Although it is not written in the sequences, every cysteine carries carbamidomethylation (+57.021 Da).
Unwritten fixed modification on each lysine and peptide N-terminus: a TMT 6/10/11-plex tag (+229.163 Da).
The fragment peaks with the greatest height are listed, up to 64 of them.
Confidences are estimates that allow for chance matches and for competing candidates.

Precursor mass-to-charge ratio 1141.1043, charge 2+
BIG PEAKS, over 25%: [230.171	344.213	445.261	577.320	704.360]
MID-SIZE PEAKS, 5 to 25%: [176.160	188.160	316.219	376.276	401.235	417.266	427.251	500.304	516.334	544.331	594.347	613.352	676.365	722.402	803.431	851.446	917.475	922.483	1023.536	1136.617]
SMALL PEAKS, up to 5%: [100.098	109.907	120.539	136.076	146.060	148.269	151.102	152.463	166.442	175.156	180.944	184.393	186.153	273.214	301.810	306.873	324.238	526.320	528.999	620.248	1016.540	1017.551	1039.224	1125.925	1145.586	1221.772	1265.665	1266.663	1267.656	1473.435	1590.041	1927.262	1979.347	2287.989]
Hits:
1. NTVCVNVELTAEQW[+31.9898]K, probable, 90%
Modified residues: dioxidation on W14
Elemental formula: C93[13C]8H163N23[15N]2O32S
Monoisotopic mass: 2280.1826 Da
Precursor error: +5.0 ppm
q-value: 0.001
Protein: Kinesin-1 heavy chain (Kif5b, Q61768)
Location: 327-341
Protein's organism: Mus musculus
Neutral mass: 2280.194 Da
Order not fixed by the main ion series: none
Peak identities: 376.276 -> y1, 594.347 -> y2, 722.402 -> y3, 851.446 -> y4, 922.483 -> y5, 1023.536 -> y6, 1136.617 -> y7, 1265.665 -> y8, 344.213 -> b1, 445.261 -> b2, 544.331 -> b3, 704.360 -> b4, 803.431 -> b5, 917.475 -> b6, 1016.540 -> b7, 1145.586 -> b8, 577.320 -> y2-NH3, 427.251 -> b2-H2O, 526.320 -> b3-H2O, 316.219 -> a1, 417.266 -> a2, 516.334 -> a3, 676.365 -> a4, 230.171 -> intact tag, 1017.551 -> b7 isotope, 1266.663 -> y8 isotope, 1267.656 -> y8 2nd isotope

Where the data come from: Origin (species): Mus musculus. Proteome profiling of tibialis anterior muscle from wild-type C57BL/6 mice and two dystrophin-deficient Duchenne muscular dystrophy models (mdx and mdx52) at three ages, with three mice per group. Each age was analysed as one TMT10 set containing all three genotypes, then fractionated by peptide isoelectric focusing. Sample details: strain: C57BL/6 background; material: tibialis anterior muscle; health: mixed: healthy and Duchenne muscular dystrophy models; time: 16 weeks of age; multiplexed genotypes: wild type, mdx, mdx52 (3 mice each); fraction: IEF fraction 55. The digest was prepared with trypsin. The spectra come from Q Exactive, and fragmentation was by HCD.